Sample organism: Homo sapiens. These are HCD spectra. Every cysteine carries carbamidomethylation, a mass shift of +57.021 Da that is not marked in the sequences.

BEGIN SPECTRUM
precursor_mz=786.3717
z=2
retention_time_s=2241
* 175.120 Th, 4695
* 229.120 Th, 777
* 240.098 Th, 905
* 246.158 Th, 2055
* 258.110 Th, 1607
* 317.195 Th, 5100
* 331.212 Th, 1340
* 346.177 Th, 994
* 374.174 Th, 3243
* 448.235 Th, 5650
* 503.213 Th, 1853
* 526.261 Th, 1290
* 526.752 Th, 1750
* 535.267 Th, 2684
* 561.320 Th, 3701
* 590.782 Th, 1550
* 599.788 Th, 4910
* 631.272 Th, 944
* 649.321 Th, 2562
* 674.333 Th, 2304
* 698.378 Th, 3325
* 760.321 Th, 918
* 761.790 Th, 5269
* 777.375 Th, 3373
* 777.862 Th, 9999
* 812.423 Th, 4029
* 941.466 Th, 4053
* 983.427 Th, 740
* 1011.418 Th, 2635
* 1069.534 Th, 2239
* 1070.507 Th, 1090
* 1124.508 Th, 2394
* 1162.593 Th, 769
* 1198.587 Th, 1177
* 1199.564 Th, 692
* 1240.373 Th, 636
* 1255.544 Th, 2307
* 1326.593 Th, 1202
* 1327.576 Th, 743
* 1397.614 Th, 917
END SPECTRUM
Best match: [-17.0265]-QYVEQENHLMAAR (prob. 0.99)
Theoretical neutral mass: 1570.7198 Da | Matched intensity: 82% | Backbone bonds with an ion: 11 of 12 | Source protein: Pre-mRNA-processing factor 39 (PRPF39, Q86UA1) | Position in protein: 103-115 | Species: Homo sapiens
Peak annotations: 175.120 -> y1; 229.120 -> int. VE; 240.098 -> int. EQ-H2O; 246.158 -> y2; 258.110 -> int. EQ; 317.195 -> y3; 346.177 -> a3; 374.174 -> b3; 448.235 -> y4; 503.213 -> b4; 526.261 -> y9-H2O++; 526.752 -> y9-NH3++; 535.267 -> y9++; 561.320 -> y5; 590.782 -> y10-H2O++; 599.788 -> y10++; 631.272 -> b5; 649.321 -> y11++; 698.378 -> y6; 760.321 -> b6; 777.862 -> parent-NH3++; 812.423 -> y7; 941.466 -> y8; 983.427 -> a8; 1011.418 -> b8; 1069.534 -> y9; 1124.508 -> b9; 1255.544 -> b10; 1326.593 -> b11; 1397.614 -> b12